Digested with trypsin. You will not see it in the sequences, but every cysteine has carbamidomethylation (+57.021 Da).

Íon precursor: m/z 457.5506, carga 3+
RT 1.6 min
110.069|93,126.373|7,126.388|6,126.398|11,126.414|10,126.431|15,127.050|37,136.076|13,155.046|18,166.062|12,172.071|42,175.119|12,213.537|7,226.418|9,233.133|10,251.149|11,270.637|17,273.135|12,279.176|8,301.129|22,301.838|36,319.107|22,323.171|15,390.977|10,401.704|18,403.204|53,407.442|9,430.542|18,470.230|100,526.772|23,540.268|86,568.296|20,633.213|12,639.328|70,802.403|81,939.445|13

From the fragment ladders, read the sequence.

The precursor ion at m/z 457.5506 carries charge 3+, so its neutral mass is 1369.630 Da.

y ions: C-terminus first, starting mass water plus a proton (19.018):
y1 175.119: +156.101 = R
y3 403.204: +228.085 = perhaps M + P, or N + N (order unknown)
y4 540.268: +137.064 = H
y5 639.328: +99.060 = V
y6 802.403: +163.075 = Y
y7 939.445: +137.042 = H
The gap from the last y ion to the whole peptide (MH+) is 431.19, which corresponds to residues not identified by this step

b series from the N-terminal end, starting value H+ (1.007):
b2 172.071: +171.064 = perhaps G + N (order unknown)
b3 319.107: +147.036 = M(+15.99)

From b 319.107, y 939.445 and the neutral mass: 113.09 = L/I

Result: <171.064>M(+15.99)LHYVH<228.085>R, incomplete where a mass is shown. L = Leu or Ile.

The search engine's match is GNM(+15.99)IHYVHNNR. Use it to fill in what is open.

171.064 = GN (calculated 171.064)
228.085 = NN (calculated 228.086)
Calculated mass 1369.631 Da; observed 1369.630 Da.

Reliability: 99%
Peak annotations:
ion	m/z
y1	175.119
y3	403.204
y4	540.268
y4^2	270.637
y5	639.328
y6	802.403
y6^2	401.704
y7	939.445
y7^2	470.230
y8^2	526.772
b2	172.071
b3	319.107
b2-17	155.046
internal IH	251.149
internal HY-28	273.135
internal HY	301.129
imm H	110.069
imm Y	136.076